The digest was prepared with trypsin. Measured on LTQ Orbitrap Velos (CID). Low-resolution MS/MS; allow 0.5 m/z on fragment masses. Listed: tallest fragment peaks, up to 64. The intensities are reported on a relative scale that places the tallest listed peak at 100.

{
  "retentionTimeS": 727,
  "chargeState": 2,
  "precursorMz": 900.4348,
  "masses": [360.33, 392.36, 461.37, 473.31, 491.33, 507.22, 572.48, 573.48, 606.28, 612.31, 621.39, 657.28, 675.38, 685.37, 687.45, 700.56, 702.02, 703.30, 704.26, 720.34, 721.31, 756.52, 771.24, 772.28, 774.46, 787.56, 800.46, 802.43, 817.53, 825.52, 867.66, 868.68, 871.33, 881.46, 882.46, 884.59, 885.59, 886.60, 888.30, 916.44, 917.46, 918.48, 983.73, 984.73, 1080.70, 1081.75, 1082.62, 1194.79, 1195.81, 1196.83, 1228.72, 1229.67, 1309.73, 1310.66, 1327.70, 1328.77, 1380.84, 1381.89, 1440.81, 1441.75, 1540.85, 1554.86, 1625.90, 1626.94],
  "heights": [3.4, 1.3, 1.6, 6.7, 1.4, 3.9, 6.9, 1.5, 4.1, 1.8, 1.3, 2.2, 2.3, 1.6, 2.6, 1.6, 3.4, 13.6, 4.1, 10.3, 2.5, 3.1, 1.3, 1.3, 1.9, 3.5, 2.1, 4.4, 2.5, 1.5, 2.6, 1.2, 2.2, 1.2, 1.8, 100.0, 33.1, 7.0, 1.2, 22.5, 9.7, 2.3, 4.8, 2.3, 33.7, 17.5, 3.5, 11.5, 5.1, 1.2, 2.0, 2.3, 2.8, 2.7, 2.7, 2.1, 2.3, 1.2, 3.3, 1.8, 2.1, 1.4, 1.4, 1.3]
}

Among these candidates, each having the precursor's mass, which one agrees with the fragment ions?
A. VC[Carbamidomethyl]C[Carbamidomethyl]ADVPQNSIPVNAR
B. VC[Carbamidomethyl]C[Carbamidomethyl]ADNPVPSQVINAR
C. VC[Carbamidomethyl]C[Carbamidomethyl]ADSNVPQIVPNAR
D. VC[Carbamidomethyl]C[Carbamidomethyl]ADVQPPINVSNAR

VC[Carbamidomethyl]C[Carbamidomethyl]ADNPVPSQVINAR, labeled B.

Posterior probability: 99%
Marked peaks: {"884.59": "y8", "1080.70": "y10", "885.59": "y8 M+1", "916.44": "b8", "1081.75": "y10 M+1", "703.30": "b6-17", "1194.79": "y11", "720.34": "b6", "917.46": "b8 M+1", "572.48": "y5", "1195.81": "y11 M+1", "983.73": "y9", "606.28": "b5", "704.26": "b6-17 M+1", "787.56": "y7", "360.33": "y3", "1440.81": "b13", "1327.70": "b12", "867.66": "y8-17", "721.31": "b6 M+1", "817.53": "b7", "1380.84": "y13", "984.73": "y9 M+1", "1540.85": "y14", "800.46": "b7-17", "1328.77": "b12 M+1", "1228.72": "b11", "1441.75": "b13 M+1", "573.48": "y5 M+1", "868.68": "y8-17 M+1", "1381.89": "y13 M+1"}